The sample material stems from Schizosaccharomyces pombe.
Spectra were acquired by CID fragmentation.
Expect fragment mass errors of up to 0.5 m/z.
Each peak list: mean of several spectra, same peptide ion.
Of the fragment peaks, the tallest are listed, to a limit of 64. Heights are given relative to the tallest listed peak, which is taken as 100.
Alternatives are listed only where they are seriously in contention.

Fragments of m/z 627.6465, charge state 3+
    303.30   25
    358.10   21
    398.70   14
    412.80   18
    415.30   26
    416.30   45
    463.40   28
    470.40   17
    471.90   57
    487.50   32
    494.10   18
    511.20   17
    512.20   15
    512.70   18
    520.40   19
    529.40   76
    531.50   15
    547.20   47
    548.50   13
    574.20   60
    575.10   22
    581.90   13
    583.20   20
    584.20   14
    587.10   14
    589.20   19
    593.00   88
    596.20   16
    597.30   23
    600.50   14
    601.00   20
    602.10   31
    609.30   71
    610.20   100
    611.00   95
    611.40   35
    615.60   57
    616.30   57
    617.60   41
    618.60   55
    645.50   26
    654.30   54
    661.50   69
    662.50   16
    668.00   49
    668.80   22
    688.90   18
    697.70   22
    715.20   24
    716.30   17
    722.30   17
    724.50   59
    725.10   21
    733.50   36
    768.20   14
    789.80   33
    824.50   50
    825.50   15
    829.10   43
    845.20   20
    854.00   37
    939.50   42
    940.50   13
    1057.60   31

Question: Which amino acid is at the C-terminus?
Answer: The residue is arginine (R).

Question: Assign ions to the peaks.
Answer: y2 303.30 | y7++ 412.80 | b8++ 415.30 | y3 416.30 | y8++ or y4-NH3 470.40 | b9++ 471.90 | y4 487.50 | b10-H2O++ 520.40 | b10++ 529.40 | b5 547.20 | y5 574.20 | y5 13C 575.10 | b12-H2O++ 645.50 | b12++ 654.30 | y6 661.50 | y6 13C 662.50 | y12++ 668.00 | b13-H2O++ 688.90 | b7 715.20 | b14++ 733.50 | b15++ 789.80 | y7 824.50 | y7 13C 825.50 | y15++ 829.10 | b16++ 854.00 | y8 939.50 | y8 13C 940.50 | b10 1057.60

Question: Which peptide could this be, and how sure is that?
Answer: SHPPQPANLDYSSAIQR (99%)

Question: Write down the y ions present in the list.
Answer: y2, y3, y4, y5, y6, y7, y8, y12 and y15.

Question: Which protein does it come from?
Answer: Protein lsd90 (lsd90, A9ZLL8), residues 536 to 552.